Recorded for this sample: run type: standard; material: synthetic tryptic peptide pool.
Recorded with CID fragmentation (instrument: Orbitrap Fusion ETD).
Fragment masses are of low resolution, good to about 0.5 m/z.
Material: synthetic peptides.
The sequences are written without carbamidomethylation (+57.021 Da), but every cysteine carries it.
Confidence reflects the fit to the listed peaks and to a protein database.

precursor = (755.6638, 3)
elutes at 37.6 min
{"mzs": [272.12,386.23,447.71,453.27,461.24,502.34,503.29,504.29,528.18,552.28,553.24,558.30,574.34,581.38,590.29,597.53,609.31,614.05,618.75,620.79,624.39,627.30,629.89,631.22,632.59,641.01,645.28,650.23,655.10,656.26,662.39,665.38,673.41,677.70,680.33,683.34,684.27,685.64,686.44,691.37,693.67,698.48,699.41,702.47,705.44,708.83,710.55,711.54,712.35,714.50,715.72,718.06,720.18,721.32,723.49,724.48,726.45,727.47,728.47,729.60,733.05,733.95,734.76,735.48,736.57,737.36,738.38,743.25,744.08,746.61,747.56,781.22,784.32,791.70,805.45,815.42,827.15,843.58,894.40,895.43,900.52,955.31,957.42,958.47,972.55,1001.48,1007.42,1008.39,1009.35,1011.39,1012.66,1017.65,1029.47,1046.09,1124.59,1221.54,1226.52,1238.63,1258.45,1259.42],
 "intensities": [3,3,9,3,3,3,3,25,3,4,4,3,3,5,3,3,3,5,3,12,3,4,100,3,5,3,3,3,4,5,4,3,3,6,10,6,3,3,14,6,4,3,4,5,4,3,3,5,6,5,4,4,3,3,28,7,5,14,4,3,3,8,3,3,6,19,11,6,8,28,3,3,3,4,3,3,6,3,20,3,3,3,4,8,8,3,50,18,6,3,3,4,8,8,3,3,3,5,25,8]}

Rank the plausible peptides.
* DSHSGEPALLPCGTCDM[+15.9949]VFR | very strong

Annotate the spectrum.
629.89 y10 2+, 1007.42 b10, 504.29 b10 2+, 1258.45 y10, 894.40 b9, 1008.39 b10 13C, 686.44 y11 2+, 620.79 y10-H2O 2+, 447.71 b9 2+, 972.55 b18 2+, 1046.09 b19 2+, 1259.42 y10 13C, 683.34 y5, 895.43 b9 13C, 1001.48 y8, 781.22 b8, 684.27 y5 13C

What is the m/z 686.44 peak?
At m/z 686.44 the ion is y11 2+, which denotes the last 11 residues (LPCGTCDMVFR), charge 2+.

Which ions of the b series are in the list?
b8, b9, b10, b18 and b19.